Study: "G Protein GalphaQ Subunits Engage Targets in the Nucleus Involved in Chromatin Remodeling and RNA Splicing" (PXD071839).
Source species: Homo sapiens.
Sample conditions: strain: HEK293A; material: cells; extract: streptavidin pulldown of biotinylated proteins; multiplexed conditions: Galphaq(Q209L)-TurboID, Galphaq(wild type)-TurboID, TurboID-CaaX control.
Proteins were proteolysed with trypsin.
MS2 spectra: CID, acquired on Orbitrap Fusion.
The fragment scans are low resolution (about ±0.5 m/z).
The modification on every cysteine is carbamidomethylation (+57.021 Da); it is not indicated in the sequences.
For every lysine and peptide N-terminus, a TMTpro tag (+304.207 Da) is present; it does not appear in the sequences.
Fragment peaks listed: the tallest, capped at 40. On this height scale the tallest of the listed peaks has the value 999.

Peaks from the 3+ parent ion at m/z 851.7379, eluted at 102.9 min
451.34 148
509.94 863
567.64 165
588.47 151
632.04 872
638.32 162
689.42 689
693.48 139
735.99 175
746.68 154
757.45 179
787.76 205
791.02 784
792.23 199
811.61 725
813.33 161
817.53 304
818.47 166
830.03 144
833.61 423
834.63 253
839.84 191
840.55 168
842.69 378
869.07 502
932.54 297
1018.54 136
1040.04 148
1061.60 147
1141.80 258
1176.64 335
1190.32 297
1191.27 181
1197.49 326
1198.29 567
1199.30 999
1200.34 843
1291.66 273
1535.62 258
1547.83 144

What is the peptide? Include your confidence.
- GIINDDEDDEDLMMASGRPR [almost certain]

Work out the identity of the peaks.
{"632.04": "y11++", "509.94": "y9++", "811.61": "y14++", "689.42": "y12++", "869.07": "y15++", "1176.64": "b8+", "817.53": "b5+", "932.54": "b6+", "1190.32": "b19++", "1291.66": "b9+", "1141.80": "b18++", "1535.62": "b11+", "757.45": "y7-NH3+", "818.47": "b5+ isotope", "567.64": "y10++", "746.68": "y13++", "588.47": "b3+", "1040.04": "y18++", "1061.60": "b7+", "1018.54": "y9+"}

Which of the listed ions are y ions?
y9, y10, y11, y12, y13, y14, y15 and y18.

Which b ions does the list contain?
b3, b5, b6, b7, b8, b9, b11, b18 and b19.